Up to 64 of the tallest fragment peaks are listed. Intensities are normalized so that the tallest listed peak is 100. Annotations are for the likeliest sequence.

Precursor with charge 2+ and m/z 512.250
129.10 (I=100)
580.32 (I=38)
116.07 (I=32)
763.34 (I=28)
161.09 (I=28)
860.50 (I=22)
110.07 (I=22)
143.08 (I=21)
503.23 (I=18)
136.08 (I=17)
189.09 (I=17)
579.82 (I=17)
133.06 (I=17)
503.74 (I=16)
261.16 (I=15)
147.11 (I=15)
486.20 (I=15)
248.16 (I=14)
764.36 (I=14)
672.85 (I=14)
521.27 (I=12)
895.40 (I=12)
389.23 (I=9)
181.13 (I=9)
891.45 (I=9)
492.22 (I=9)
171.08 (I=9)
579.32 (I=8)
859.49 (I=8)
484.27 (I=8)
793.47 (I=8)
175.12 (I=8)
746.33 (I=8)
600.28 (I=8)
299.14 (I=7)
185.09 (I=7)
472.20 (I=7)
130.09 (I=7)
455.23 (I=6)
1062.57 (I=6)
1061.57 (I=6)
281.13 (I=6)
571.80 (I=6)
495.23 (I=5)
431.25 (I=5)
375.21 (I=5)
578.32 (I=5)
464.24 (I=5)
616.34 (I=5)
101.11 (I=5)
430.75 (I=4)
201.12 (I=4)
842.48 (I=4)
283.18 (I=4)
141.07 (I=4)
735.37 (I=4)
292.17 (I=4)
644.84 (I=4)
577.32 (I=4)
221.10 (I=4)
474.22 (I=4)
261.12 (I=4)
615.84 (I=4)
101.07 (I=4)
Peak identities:
ion	m/z
y1	133.06
y2	261.16
y4	521.27
y6	764.36
y7	895.40
b4	503.23
b5	600.28
b6	763.34
b7	891.45
b4-NH3	486.20
b6-NH3	746.33
a1	101.11
prec-NH3²⁺	503.74
imm Y	136.08
Peptide matches: {"KMENPYKN": 0.99}
Formula: C44H70N12O14S; Monoisotopic mass: 1022.4855 Da; Explained intensity: 25%; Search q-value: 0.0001; Source protein: DEAD/DEAH box helicase:Helicase, C-terminal (MMP1284, Q6LXR5); Protein positions: 804-811; Protein's organism: Methanococcus maripaludis; Precursor neutral mass: 1022.485 Da

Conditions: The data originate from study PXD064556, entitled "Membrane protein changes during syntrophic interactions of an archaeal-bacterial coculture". Organisms in this study: Nitratidesulfovibrio vulgaris str. Hildenborough and Methanococcus maripaludis S2. Recorded for this sample: treatment: monoculture; material: whole cells; medium: CCMA medium, anaerobic, 37 °C; time: stationary phase. Digestion protease: trypsin. Fragment spectra were generated by HCD and measured on Orbitrap Exploris 480.